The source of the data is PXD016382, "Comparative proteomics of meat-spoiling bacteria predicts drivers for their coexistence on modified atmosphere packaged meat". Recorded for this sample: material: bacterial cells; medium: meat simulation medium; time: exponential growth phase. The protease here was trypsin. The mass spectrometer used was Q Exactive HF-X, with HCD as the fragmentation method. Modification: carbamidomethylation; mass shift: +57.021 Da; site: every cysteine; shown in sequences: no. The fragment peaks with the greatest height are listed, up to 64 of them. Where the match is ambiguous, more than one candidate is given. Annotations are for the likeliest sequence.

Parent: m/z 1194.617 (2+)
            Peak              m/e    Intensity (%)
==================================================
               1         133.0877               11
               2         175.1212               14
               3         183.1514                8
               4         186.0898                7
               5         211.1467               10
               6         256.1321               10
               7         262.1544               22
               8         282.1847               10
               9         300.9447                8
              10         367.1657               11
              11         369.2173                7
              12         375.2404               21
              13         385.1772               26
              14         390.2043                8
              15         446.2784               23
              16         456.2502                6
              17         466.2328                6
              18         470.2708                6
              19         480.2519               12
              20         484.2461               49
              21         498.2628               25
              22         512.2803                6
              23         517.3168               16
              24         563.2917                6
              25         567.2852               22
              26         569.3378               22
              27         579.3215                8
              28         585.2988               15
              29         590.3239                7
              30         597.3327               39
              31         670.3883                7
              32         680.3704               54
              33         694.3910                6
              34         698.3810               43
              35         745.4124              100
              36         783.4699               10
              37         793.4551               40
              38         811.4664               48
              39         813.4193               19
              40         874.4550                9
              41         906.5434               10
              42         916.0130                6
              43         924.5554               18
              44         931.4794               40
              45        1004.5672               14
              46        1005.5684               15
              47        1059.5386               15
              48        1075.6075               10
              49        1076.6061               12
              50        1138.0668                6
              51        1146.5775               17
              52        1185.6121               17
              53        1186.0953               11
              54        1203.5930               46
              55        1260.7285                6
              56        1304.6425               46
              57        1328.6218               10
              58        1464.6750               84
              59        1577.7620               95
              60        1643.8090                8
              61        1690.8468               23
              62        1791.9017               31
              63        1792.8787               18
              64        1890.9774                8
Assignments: 175.12 -> y(1) +R, 262.15 -> y(2) +S, 375.24 -> y(3) +L, 446.28 -> y(4) +A, 517.32 -> y(5) +A, 745.41 -> y(7) +PM, 874.46 -> y(8) +E, 931.48 -> y(9) +G, 1059.54 -> y(10) +Q, 1146.58 -> y(11) +S, 1203.59 -> y(12) +G, 1304.64 -> y(13) +T, 1464.68 -> y(14) +C, 1577.76 -> y(15) +L, 1690.85 -> y(16) +I, 1791.90 -> y(17) +T, 1890.98 -> y(18) +V, 1138.07 -> y(22)^2, 211.15 -> b(2) +LP, 282.18 -> b(3) +A, 369.22 -> b(4) +S, 498.26 -> b(5) +E, 597.33 -> b(6) +V, 698.38 -> b(7) +T, 811.47 -> b(8) +I, 924.56 -> b(9) +L, 1643.81 -> b(16), 480.25 -> b(5)-H2O, 579.32 -> b(6)-H2O, 680.37 -> b(7)-H2O, 793.46 -> b(8)-H2O, 906.54 -> b(9)-H2O, 183.15 -> a(2), 470.27 -> a(5), 569.34 -> a(6), 670.39 -> a(7), 783.47 -> a(8), 1186.10 -> parent-NH3^2, 186.09 -> internal-QG, 256.13 -> internal-PAS, 385.18 -> internal-PASE, 484.25 -> internal-PASEV, 585.30 -> internal-PASEVT
Peptide matches:
- LPASEVTILCTGSQGEPMAALSR (confident, 99%)
Mods: only the fixed ones
Formula: C100H170N28O35S2
Matched intensity: 83%
Bond coverage: 21 of 22
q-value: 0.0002
From protein: Ribonuclease J (rnj, A0AAW9K8Y8)
Location: 289-311
Organism: Carnobacterium maltaromaticum
Measured neutral mass: 2387.219 Da